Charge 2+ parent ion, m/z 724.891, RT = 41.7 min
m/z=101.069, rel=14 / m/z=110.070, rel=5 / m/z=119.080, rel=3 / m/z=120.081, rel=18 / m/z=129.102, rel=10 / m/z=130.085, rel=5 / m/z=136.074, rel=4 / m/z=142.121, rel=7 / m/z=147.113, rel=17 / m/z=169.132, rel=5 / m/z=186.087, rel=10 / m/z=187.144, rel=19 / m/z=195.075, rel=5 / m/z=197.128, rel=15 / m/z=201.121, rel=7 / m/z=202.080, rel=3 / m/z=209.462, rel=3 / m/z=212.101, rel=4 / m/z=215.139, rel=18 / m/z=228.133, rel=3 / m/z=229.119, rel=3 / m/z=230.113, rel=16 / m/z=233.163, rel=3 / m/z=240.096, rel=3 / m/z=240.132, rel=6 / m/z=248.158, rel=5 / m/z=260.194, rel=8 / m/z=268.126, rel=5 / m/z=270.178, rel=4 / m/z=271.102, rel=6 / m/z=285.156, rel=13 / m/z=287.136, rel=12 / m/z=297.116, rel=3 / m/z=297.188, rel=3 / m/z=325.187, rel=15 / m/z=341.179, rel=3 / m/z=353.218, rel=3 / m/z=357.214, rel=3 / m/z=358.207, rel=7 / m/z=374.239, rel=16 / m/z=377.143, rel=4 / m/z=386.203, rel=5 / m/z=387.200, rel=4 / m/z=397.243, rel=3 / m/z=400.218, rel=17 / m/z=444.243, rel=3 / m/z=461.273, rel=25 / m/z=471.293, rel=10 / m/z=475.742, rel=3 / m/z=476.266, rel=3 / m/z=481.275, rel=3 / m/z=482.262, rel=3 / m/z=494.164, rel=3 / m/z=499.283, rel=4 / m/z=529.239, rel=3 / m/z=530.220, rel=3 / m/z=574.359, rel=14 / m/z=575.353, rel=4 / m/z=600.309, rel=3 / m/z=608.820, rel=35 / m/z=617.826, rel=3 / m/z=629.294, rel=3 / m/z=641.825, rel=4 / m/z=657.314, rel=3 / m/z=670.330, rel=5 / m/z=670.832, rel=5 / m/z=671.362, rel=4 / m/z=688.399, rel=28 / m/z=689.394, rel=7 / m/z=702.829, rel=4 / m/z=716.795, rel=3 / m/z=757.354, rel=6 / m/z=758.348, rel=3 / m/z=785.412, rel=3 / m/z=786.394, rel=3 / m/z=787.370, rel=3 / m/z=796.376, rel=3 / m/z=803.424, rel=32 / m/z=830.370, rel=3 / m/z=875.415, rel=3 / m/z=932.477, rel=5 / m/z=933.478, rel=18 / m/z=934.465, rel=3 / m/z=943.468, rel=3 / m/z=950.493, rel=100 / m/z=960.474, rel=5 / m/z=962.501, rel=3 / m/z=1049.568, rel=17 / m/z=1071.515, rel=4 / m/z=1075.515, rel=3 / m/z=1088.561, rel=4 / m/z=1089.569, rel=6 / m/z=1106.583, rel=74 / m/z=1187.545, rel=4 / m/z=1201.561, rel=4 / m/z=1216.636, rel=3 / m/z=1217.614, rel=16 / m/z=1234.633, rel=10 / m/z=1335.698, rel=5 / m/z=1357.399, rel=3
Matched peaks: 101.069 = immonium Q, 120.081 = immonium F, 129.102 = y1-H2O, 130.085 = y1-NH3, 147.113 = y1, 186.087 = internal QG, 187.144 = a2, 197.128 = b2-H2O, 201.121 = internal LS, 202.080 = internal SN, 212.101 = internal TQ-H2O, 215.139 = b2, 228.133 = internal NL, 230.113 = internal TQ, 260.194 = y2, 285.156 = internal QGV, 287.136 = internal TQG, 325.187 = b3-H2O, 357.214 = y3-NH3, 374.239 = y3, 377.143 = internal FDN, 386.203 = internal TQGV, 400.218 = b4, 444.243 = y4-NH3, 461.273 = y4, 471.293 = a5, 475.742 = y8++, 481.275 = b5-H2O, 482.262 = b5-NH3, 499.283 = b5, 574.359 = y5, 608.820 = y11-H2O++, 617.826 = y11++, 671.362 = y6-NH3, 688.399 = y6, 785.412 = y7-H2O, 786.394 = y7-NH3, 803.424 = y7, 875.415 = b8, 932.477 = y8-H2O, 933.478 = y8-NH3, 950.493 = y8, 1049.568 = y9, 1088.561 = y10-H2O, 1089.569 = y10-NH3, 1106.583 = y10, 1216.636 = y11-H2O, 1217.614 = y11-NH3, 1234.633 = y11, 1335.698 = y12
Suggested sequence: LTQGVFDNLSNLK
Reliability: very high
Modifications: none
Monoisotopic mass: 1447.7671 Da
Share of listed intensity explained: 78%
Bonds covered: 12 of 12
Precursor neutral mass: 1447.767 Da
Order taken from the database: none

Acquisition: Conditions of this sample: run type: standard. Fragmentation was carried out by HCD. The peptides are synthetic standards.